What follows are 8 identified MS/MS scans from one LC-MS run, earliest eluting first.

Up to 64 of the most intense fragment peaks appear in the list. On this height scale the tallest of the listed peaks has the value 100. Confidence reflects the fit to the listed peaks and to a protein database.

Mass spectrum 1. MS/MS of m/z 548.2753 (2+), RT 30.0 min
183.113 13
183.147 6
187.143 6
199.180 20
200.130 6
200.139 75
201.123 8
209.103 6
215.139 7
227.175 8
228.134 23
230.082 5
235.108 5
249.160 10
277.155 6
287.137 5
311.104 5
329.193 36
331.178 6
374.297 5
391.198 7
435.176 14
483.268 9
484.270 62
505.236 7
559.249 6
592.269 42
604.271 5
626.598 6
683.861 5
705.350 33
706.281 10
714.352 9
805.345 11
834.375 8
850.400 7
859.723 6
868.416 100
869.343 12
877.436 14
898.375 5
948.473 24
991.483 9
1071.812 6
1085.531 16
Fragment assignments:
* 868.416 = y7
* 200.139 = a2
* 592.269 = y5
* 705.350 = y6
* 228.134 = b2
* 183.113 = LS-H2O internal
* 249.160 = IY-CO internal
* 201.123 = LS internal
* 505.236 = y4
* 391.198 = b3
* 850.400 = y7-H2O
* 277.155 = IY internal
* 287.137 = y2-NH3
Peptide: NIYLSSNER (0.99)
Modifications: none
Calculated mass: 1094.5356 Da
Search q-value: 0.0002
Species: Chlorobaculum tepidum

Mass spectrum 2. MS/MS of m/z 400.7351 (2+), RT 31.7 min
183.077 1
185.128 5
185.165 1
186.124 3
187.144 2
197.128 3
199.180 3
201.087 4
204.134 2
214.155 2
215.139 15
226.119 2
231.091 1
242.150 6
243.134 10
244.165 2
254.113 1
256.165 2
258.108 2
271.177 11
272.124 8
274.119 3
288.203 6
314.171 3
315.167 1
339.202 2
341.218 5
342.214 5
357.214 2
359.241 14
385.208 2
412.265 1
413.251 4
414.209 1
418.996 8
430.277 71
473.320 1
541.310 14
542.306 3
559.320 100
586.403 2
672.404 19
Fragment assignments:
* 559.320 = y5
* 430.277 = y4
* 672.404 = y6
* 215.139 = IE-CO internal
* 359.241 = y3
* 541.310 = y5-H2O
* 271.177 = y2-NH3
* 243.134 = IE internal
* 272.124 = EAA internal
* 288.203 = y2
* 242.150 = b3
* 342.214 = y3-NH3
* 185.128 = AI internal
* 413.251 = y4-NH3
* 201.087 = EA internal
* 314.171 = AIE internal
* 385.208 = AIEA internal
* 256.165 = AAI internal
* 214.155 = a3
* 254.113 = EAA-H2O internal
* 183.077 = EA-H2O internal
* 412.265 = y4-H2O
Peptide: GAIEAAIR (0.99)
Modifications: none
Calculated mass: 799.4552 Da
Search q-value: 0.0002
Species: Chlorobaculum tepidum

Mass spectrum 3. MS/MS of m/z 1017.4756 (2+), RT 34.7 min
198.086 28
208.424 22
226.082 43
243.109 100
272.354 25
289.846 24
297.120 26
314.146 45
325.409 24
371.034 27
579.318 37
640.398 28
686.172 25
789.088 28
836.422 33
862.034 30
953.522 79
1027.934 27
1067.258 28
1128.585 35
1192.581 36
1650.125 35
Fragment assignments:
* 243.109 = b2
* 314.146 = b3
* 226.082 = b2-NH3
* 579.318 = y5
* 1192.581 = y10
* 1128.585 = y10-CH4SO
* 836.422 = y7
* 297.120 = b3-NH3
Peptide: NQAQGEDVEQVQEAIM(+15.99)TK (0.90)
Modifications: oxidation on M16
Calculated mass: 2032.9371 Da
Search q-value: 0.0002
Species: Chlorobaculum tepidum

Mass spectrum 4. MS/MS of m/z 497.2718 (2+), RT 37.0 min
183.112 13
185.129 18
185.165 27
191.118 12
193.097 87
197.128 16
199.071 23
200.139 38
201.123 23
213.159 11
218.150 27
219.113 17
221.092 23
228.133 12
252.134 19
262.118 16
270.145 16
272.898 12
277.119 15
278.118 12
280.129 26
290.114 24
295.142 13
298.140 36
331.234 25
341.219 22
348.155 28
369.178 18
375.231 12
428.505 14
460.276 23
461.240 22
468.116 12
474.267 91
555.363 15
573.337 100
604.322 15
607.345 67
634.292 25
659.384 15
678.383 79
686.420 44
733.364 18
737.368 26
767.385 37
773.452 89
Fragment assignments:
* 573.337 = y5
* 474.267 = y4
* 773.452 = y7
* 193.097 = a2
* 686.420 = y6
* 280.129 = a3
* 290.114 = b3-H2O
* 221.092 = b2
Peptide: GYSLVGIER (0.99)
Modifications: none
Calculated mass: 992.5291 Da
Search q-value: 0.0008
Species: Chlorobaculum tepidum

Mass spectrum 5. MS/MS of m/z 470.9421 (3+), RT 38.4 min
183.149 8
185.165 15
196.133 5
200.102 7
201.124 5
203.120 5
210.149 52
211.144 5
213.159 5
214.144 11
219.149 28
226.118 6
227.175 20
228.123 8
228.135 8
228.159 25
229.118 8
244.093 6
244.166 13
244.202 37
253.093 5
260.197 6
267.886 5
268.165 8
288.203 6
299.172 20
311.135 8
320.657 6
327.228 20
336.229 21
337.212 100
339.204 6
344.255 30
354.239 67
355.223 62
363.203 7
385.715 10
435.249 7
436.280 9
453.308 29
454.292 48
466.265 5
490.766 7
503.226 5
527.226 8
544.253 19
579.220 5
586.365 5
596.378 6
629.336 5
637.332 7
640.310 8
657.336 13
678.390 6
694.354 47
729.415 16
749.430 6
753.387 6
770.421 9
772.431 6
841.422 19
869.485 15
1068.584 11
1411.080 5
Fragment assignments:
* 544.253 = b4
* 869.485 = b7
* 244.166 = y2
* 657.336 = b5
* 1068.584 = b9
* 385.715 = b6^2
* 770.421 = b6
* 527.226 = b4-NH3
* 640.310 = b5-NH3
* 435.249 = b7^2
* 490.766 = b8-NH3^2
* 753.387 = b6-NH3
* 320.657 = b5-NH3^2
Peptide: KYDHLLVQAVKP (0.90)
Modifications: none
Calculated mass: 1409.8031 Da
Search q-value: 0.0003
Species: Chlorobaculum tepidum

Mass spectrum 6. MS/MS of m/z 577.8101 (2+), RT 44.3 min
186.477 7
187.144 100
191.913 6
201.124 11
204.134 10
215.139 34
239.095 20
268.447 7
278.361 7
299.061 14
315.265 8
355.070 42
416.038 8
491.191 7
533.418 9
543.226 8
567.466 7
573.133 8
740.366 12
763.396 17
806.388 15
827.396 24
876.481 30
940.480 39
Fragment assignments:
* 187.144 = a2
* 940.480 = y8
* 215.139 = b2
* 876.481 = y8-CH4SO
* 827.396 = y7
* 763.396 = y7-CH4SO
* 740.366 = y6
* 201.124 = LS internal
* 204.134 = y2
Peptide: TLLSEM(+15.99)LFGK (0.90)
Modifications: oxidation on M6
Calculated mass: 1153.6053 Da
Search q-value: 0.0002
Species: Chlorobaculum tepidum

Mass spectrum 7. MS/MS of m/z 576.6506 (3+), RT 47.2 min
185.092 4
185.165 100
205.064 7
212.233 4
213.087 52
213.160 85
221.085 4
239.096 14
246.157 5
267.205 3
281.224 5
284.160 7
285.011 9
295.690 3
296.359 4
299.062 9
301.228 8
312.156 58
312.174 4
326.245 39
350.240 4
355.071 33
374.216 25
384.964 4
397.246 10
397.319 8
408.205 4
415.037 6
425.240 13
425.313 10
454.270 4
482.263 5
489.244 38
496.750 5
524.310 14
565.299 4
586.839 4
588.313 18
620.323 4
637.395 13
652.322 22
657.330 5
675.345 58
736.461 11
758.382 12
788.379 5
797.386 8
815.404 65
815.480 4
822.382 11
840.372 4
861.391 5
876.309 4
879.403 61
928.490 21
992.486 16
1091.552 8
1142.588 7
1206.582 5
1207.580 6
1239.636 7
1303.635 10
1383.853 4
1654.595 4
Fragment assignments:
* 185.165 = a2
* 213.160 = b2
* 815.404 = y8-CH4SO
* 879.403 = y8
* 312.156 = VPD internal
* 675.345 = y6
* 213.087 = PD internal
* 326.245 = b3
* 489.244 = y4
* 374.216 = y3
* 652.322 = y12^2
* 928.490 = y9-CH4SO
* 588.313 = y5
* 992.486 = y9
* 425.240 = IVPD internal
* 637.395 = b6
* 758.382 = y7-CH4SO
* 736.461 = b7
* 822.382 = y7
* 425.313 = b4
* 1303.635 = y12
* 1091.552 = y10
* 397.319 = a4
* 1239.636 = y12-CH4SO
* 1142.588 = y11-CH4SO
* 205.064 = GM(+15.99) internal
* 1207.580 = y11 iso1
* 1206.582 = y11
* 482.263 = PDVLG internal
* 246.157 = y2
* 861.391 = y8-H2O
* 496.750 = y9^2
* 657.330 = y6-H2O
* 620.323 = y12-CH4SO^2
* 185.092 = PD-CO internal
Peptide: LVIVPDVLGM(+15.99)SVDQAR (0.99)
Modifications: oxidation on M10
Calculated mass: 1726.9288 Da
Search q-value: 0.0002
Species: Chlorobaculum tepidum

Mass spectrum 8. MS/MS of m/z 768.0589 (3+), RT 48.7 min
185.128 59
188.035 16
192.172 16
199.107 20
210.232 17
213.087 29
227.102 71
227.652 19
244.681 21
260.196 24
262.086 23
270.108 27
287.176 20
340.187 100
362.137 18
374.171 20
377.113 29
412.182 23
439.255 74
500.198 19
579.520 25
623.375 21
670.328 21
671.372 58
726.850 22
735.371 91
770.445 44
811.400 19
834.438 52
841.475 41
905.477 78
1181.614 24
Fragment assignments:
* 340.187 = PEL internal
* 735.371 = y6
* 905.477 = y8
* 439.255 = PELV internal
* 185.128 = b2
* 671.372 = b6
* 834.438 = y7
* 770.445 = b7
* 841.475 = y8-CH4SO
* 377.113 = NM(+15.99)D internal
* 270.108 = GPD internal
* 260.196 = y2
* 1181.614 = y12-CH4SO
* 412.182 = PDGAA internal
* 374.171 = FPE internal
* 362.137 = M(+15.99)DV internal
Peptide: ALFPELVTEGPDGAAVNM(+15.99)DVLK (0.90)
Modifications: oxidation on M18
Calculated mass: 2301.1562 Da
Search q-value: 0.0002
Species: Chlorobaculum tepidum

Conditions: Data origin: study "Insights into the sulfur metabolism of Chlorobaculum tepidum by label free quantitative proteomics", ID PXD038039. The biological source of the sample is Chlorobaculum tepidum TLS. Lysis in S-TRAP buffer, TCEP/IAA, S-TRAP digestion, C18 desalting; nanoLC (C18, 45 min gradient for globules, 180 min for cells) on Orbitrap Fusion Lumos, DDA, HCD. Conditions of this sample: material: extracellular sulfur globules; time: 20 hours post incubation. Protease: trypsin. MS2 fragmentation method: HCD.